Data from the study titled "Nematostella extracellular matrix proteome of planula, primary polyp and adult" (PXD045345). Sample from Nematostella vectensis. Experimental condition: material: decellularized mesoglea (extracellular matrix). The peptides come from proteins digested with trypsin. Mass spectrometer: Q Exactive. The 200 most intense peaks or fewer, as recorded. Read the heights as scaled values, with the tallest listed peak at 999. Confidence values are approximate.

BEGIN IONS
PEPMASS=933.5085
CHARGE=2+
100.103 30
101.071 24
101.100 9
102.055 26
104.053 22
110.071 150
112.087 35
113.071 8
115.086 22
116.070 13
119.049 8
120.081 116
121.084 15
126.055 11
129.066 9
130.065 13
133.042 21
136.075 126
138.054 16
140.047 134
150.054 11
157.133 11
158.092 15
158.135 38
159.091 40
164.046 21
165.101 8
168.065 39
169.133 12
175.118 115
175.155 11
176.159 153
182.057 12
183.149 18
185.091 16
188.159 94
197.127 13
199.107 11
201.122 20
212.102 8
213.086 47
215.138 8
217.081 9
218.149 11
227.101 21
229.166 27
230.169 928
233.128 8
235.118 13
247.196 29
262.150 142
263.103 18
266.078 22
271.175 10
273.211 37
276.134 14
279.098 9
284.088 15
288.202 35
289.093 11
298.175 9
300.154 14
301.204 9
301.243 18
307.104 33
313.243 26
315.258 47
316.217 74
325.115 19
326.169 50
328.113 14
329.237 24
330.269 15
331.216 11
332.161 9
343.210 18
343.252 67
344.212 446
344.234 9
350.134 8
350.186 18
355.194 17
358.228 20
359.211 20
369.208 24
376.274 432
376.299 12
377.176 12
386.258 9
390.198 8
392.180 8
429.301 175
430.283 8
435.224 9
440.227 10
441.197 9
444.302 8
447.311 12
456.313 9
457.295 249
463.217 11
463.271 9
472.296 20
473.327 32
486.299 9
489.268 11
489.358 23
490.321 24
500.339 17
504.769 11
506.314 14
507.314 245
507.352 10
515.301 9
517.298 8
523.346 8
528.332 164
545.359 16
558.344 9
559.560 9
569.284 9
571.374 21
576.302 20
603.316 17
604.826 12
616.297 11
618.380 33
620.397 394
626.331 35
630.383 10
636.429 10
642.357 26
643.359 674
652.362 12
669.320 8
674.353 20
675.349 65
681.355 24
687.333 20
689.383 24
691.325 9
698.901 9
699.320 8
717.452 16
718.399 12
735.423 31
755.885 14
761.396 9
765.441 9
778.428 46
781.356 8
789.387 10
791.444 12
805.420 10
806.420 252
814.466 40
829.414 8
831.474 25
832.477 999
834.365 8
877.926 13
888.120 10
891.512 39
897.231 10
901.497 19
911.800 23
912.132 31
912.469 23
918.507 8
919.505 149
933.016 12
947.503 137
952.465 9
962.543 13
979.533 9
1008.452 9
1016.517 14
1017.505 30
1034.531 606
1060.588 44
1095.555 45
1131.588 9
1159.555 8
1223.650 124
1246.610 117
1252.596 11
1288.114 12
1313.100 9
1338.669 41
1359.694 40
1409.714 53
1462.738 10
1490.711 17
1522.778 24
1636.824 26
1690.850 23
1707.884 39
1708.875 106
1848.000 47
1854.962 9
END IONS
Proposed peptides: {"[TMT6plex]-NIADYIDPDIMK[TMT6plex]": "firm"}
Modifications: a TMT 6/10/11-plex tag on the N-terminus and a TMT 6/10/11-plex tag on K12
Calculated mass: 1865.0010 Da
Intensity explained: 66%
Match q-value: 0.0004
Residues the ladder does not order: none
Fragment matches: {"104.053": "immonium M", "136.075": "immonium Y", "185.091": "internal DP-CO", "213.086": "internal DP", "230.169": "cleaved tag", "279.098": "internal DY", "300.154": "internal IAD", "316.217": "a(1)", "326.169": "internal IDP", "328.113": "internal DPD", "344.212": "b(1)", "350.134": "internal ADY", "376.274": "y(1)", "392.180": "internal DYI", "429.301": "a(2)", "441.197": "internal IDPD", "457.295": "b(2)", "463.217": "internal IADY", "500.339": "a(3)", "507.314": "y(2)", "528.332": "b(3)", "620.397": "y(3)", "626.331": "b(4)-NH3", "643.359": "b(4)", "718.399": "y(4)-NH3", "735.423": "y(4)", "778.428": "a(5)", "806.420": "b(5)", "814.466": "y(5)-H2O", "832.477": "y(5)", "891.512": "a(6)", "901.497": "b(6)-H2O", "919.505": "b(6)", "947.503": "y(6)", "1016.517": "b(7)-H2O", "1017.505": "b(7)-NH3", "1034.531": "b(7)", "1060.588": "y(7)", "1131.588": "b(8)", "1223.650": "y(8)", "1246.610": "b(9)", "1338.669": "y(9)", "1359.694": "b(10)", "1409.714": "y(10)"}